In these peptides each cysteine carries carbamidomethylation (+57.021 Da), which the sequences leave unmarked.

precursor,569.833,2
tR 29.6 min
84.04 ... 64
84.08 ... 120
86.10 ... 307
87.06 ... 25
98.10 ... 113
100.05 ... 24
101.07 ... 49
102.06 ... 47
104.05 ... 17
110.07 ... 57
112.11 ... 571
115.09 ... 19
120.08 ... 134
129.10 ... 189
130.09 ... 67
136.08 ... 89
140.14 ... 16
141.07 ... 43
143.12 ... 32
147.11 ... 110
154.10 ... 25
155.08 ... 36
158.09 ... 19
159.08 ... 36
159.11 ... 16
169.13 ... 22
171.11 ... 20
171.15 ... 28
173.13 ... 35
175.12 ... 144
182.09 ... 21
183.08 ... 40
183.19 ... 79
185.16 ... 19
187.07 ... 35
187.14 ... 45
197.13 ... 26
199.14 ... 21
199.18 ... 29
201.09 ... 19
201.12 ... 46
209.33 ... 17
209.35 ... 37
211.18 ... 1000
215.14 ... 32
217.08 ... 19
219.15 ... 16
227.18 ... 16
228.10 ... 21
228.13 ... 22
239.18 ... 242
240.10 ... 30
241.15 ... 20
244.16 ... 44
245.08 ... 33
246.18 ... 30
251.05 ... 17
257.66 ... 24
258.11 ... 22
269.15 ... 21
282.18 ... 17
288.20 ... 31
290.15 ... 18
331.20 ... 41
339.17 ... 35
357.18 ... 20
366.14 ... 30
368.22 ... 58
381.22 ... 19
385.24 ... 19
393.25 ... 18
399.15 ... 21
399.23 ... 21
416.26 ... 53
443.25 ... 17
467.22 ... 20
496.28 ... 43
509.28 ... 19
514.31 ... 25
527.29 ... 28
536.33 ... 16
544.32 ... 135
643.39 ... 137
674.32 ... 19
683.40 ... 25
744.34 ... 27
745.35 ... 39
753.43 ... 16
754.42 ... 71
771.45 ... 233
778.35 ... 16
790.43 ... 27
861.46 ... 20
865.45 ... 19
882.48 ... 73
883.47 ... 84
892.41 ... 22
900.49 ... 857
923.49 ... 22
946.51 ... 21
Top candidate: (+26)-VIEQVQQIR
Confidence: 85%
Close rivals: none of these (prob. 15%)
Modified residues: an acetaldehyde adduct on the N-terminus | Theoretical neutral mass: 1137.6506 Da | Explained intensity: 57% | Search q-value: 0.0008 | Order not fixed by the main ion series: V1-I2
Fragment assignments:
175.12  y1 +R
288.20  y2 +I
416.26  y3 +Q
544.32  y4 +Q
643.39  y5 +V
771.45  y6 +Q
900.49  y7 +E
239.18  b2 +(+26)-VI
368.22  b3 +E
496.28  b4 +Q
158.09  y1-NH3
399.23  y3-NH3
527.29  y4-NH3
754.42  y6-NH3
882.48  y7-H2O
883.47  y7-NH3
98.10  a1
211.18  a2
228.13  int QV
240.10  int EQ-H2O
258.11  int EQ
339.17  int EQV-H2O
357.18  int EQV
84.04  immonium E-H2O
86.10  immonium L/I
101.07  immonium Q
102.06  immonium E

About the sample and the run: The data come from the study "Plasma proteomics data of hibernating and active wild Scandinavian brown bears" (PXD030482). Sample from Ursus arctos arctos. Conditions of this sample: material: blood plasma (EDTA); extract: 50K MWCO filter permeate. Digestion protease: trypsin. Mass spectrometer Q Exactive HF, fragmentation HCD.